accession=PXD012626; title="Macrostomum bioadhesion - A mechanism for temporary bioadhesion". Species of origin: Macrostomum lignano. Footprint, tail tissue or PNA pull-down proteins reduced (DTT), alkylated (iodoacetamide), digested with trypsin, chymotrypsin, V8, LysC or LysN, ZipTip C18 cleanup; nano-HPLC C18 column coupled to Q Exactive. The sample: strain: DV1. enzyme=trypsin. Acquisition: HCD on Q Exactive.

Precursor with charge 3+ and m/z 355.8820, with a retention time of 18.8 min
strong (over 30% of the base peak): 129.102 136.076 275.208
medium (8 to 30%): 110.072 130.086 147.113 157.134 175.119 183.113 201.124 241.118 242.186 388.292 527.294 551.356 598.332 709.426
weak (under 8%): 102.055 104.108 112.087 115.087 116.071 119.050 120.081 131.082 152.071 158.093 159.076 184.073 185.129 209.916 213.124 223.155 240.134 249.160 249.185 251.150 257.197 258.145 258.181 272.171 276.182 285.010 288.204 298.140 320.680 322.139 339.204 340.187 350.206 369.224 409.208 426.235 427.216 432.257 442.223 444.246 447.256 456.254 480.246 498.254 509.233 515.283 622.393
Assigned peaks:
- y1, 147.113
- y2, 275.208
- y3, 388.292
- y4, 551.356
- y4++, 276.182
- y5, 622.393
- y6, 709.426
- b2, 258.145
- b4, 444.246
- b5, 515.283
- y1-H2O, 129.102
- y1-NH3, 130.086
- y2-H2O, 257.197
- y2-NH3, 258.181
- b2-H2O, 240.134
- b2-NH3, 241.118
- b3-H2O, 339.204
- b3-NH3, 340.187
- b4-H2O, 426.235
- b4-NH3, 427.216
- b5-NH3, 498.254
- precursor-NH3+++, 350.206
- internal SA-CO, 131.082
- internal SA, 159.076
- internal IK, 242.186
- internal SAY, 322.139
- imm E, 102.055
- imm Y, 136.076
Call: KEVSAYIKK (confidence 99%)
Mods: none | Elemental formula: C49H84N12O14 | Theoretical neutral mass: 1064.6230 Da | Precursor mass error: +1.1 ppm | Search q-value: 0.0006